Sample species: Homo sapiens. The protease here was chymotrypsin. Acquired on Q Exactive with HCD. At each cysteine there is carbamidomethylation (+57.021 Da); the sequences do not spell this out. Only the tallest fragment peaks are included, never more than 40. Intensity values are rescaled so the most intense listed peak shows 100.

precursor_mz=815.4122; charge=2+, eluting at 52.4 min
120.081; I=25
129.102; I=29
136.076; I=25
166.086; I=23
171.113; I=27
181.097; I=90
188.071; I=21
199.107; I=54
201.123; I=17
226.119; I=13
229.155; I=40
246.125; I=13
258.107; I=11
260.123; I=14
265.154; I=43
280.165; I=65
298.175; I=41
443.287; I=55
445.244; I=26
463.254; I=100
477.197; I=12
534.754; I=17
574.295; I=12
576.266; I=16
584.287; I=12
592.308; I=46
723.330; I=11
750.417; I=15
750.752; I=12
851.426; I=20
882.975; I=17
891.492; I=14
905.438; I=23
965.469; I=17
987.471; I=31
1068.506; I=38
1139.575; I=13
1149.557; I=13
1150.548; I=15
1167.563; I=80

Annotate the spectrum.
m/z 166.086: y1 +F
m/z 265.154: y2 +V
m/z 463.254: y4 +PT
m/z 445.244: b4
m/z 592.308: b5 +F
m/z 905.438: b8 +PSE
m/z 1068.506: b9 +Y
m/z 534.754: b9++
m/z 1167.563: b10 +V
m/z 584.287: b10++
m/z 574.295: b5-H2O
m/z 1149.557: b10-H2O
m/z 1150.548: b10-NH3
m/z 1139.575: a10
m/z 171.113: int. PT-CO
m/z 181.097: int. PT-H2O
m/z 199.107: int. PT
m/z 201.123: int. TV
m/z 280.165: int. VPT-H2O
m/z 298.175: int. VPT
m/z 477.197: int. PSEY
m/z 576.266: int. PSEYV
m/z 120.081: imm. F
m/z 136.076: imm. Y

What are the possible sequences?
TTNKFPSEYVPTVF
Probability: 99%
Next best: n/a